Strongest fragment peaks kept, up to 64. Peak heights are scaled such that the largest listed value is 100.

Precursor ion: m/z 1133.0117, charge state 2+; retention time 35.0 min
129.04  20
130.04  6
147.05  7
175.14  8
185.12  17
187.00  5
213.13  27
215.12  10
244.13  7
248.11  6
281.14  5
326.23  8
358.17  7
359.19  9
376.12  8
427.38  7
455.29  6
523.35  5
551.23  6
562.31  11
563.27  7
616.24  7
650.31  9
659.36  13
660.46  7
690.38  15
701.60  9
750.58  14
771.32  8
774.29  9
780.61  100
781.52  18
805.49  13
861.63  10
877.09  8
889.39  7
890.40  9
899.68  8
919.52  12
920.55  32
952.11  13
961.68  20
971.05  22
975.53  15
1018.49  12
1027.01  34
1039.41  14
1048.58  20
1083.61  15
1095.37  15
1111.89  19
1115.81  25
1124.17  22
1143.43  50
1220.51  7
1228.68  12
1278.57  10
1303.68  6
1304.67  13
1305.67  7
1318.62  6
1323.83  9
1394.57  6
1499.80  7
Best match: VLLTSENDDDDGADDKWQTK [high, 99%]
Mods: none; Formula: C94H145N25O40; Share of listed intensity explained: 32%; Bond coverage: 12 of 19; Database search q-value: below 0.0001; Organism: Mus musculus
Peak assignments:
147.05 → y1
248.11 → y2
562.31 → y4
690.38 → y5
805.49 → y6
920.55 → y7
1048.58 → y9
1278.57 → y11
1027.01 → y18^2
1083.61 → y19^2
213.13 → b2
326.23 → b3
427.38 → b4
358.17 → y3-H2O
359.19 → y3-NH3
961.68 → y17-H2O^2
185.12 → a2
1124.17 → precursor-H2O^2

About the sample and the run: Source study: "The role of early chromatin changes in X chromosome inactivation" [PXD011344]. The sample is from Mus musculus. Sample conditions: strain: TX1072 female embryonic stem cell line or derived clone; material: embryonic stem cell nuclear extract; extract: anti-FLAG immunoprecipitation, on-bead digest. Digestion: trypsin. Measured on Orbitrap Fusion (HCD). Fragments were measured at unit resolution, so match them within 0.5 m/z.